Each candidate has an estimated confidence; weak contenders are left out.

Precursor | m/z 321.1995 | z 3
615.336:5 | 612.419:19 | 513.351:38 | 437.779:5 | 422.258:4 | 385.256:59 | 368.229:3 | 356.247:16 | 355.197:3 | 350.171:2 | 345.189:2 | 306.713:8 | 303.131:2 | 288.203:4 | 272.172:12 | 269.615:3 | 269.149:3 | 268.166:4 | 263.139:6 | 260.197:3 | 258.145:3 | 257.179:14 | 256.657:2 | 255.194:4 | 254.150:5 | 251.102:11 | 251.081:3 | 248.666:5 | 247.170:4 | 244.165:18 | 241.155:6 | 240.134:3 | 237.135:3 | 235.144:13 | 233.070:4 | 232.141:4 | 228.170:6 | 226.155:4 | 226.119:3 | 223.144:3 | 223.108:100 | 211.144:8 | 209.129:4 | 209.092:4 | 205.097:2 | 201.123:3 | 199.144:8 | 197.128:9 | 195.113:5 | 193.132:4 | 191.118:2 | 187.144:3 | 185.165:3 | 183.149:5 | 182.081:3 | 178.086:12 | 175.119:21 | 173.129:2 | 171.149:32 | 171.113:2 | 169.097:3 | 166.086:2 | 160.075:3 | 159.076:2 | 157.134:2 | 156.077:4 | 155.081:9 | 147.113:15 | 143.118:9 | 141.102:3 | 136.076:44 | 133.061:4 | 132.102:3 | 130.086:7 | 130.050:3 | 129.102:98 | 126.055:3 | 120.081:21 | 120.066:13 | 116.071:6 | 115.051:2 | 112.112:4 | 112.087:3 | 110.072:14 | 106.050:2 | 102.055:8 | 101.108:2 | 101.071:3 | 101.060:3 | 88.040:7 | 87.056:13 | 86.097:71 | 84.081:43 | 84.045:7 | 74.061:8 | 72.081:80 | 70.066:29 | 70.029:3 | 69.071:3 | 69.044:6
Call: SYVVKPIR
Probability correct: 99%
Chemical formula: C45H76N12O11
Bond coverage: 7 of 7
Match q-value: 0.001
Protein's organism: Caenorhabditis elegans
Measured neutral mass: 960.577 Da
Order not fixed by the main ion series: none
Fragment matches:
223.108	a2+
72.081	imm(V)
86.097	imm(L/I)
385.256	y3+
136.076	imm(Y)
84.081	imm(K-NH3)
513.351	y4+
171.149	int. VV-CO
70.066	imm(P)
175.119	y1+
612.419	y5+
356.247	y6++
257.179	y4++
235.144	int. YV-CO
251.102	b2+
306.713	y5++
211.144	int. PI
199.144	int. VV
228.170	int. VK
263.139	int. YV
437.779	y7++
248.666	y4-NH3++
183.149	int. PI-CO
288.203	y2+
193.132	y3++
226.155	int. KP
368.229	y3-NH3+
112.087	imm(R-NH3)
101.108	imm(K)
350.171	b3+

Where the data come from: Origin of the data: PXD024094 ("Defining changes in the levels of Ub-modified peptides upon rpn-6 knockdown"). Species: Caenorhabditis elegans. Sample conditions: material: whole worms; genotype: wild type; time: day 5 of adulthood; extract: diGly (K-ε-GG) peptide enrichment; treatment: vector RNAi (control). The peptides result from digestion with trypsin. These are HCD spectra acquired on Q Exactive HF.